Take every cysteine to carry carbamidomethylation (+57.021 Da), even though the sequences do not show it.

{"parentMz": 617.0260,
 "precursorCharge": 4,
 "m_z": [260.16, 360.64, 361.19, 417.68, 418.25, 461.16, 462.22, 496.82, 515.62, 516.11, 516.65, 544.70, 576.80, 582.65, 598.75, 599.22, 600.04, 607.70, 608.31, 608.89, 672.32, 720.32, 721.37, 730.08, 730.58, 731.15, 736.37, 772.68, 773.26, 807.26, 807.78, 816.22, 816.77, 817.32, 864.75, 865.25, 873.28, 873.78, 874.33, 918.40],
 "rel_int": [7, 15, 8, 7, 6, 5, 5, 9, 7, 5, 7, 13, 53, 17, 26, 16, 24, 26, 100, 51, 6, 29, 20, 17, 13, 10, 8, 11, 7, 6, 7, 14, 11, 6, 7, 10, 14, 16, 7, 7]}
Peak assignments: y2 260.16; y6++ 360.64; y7++ 417.68; y8++ 461.16; b14+++ 496.82; b16+++ 544.70; b11++ 576.80; b17+++ 582.65; y19+++ 672.32; y6 720.32; b15++ 772.68; b16++ 816.22; b17++ 873.78
Peptide matches:
#1 ADHQDDGGIKDYGDGSNPTFDIK (confidence 90%)
Molecular formula: C104H153N29O41
Precursor mass error: -1.2 ppm
Share of listed intensity explained: 32%
Bonds covered: 7 of 22
Species: Saccharomyces cerevisiae
Observed mass: 2464.075 Da
Stretches of unproven order: A1-Q4, D5-D11, Y12-D14, P18-D21, I22-K23

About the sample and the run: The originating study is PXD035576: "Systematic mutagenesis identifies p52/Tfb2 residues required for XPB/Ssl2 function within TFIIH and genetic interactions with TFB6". Source organism: Saccharomyces cerevisiae. Proteolysis: trypsin. MS instrument: Orbitrap Eclipse. Fragments were measured at unit resolution, so match them within 0.5 m/z.